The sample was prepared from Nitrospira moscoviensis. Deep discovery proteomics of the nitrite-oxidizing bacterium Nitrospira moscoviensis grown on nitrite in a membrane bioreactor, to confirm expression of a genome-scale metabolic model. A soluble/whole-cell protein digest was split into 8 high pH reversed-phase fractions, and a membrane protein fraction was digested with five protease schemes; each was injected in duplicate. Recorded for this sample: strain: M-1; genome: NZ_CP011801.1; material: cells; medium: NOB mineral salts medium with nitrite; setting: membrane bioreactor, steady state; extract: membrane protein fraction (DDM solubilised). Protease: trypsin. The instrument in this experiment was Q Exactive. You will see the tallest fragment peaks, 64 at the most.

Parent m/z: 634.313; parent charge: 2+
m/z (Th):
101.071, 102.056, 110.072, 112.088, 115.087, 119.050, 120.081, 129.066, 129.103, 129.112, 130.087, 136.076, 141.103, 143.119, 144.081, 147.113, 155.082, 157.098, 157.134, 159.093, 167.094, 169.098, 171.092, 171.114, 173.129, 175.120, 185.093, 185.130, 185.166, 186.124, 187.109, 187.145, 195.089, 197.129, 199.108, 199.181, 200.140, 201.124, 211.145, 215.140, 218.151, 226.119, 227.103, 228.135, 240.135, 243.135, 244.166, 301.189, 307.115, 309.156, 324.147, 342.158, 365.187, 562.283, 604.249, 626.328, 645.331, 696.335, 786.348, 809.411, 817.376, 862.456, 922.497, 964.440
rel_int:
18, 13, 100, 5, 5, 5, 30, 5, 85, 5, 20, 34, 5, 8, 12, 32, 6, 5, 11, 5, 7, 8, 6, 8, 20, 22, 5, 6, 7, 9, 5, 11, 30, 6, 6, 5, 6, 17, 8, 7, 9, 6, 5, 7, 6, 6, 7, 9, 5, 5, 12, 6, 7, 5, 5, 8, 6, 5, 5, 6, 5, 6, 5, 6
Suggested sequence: HGFFDVTVM[Oxidation]AK (prob. 0.99)
Elemental formula: C58H86N14O16S
Calculated mass: 1266.6067 Da
Protein match: Imidazoleglycerol-phosphate dehydratase (hisB, A0A0K2G8G2)
Protein's organism: Nitrospira moscoviensis
Measured neutral mass: 1266.611 Da
Residues the ladder does not order: H1-G2, F4-D5, V6-V8
Matched peaks:
imm(H) 110.07
imm(F) 120.08
y1-H2O 129.10
y1-NH3 130.09
y1 147.11
a2 167.09
b2 195.09
y2-H2O 200.14
y2-NH3 201.12
y2 218.15
y3-CH4SO 301.19
b3-H2O 324.15
b3 342.16
y3 365.19
b5 604.25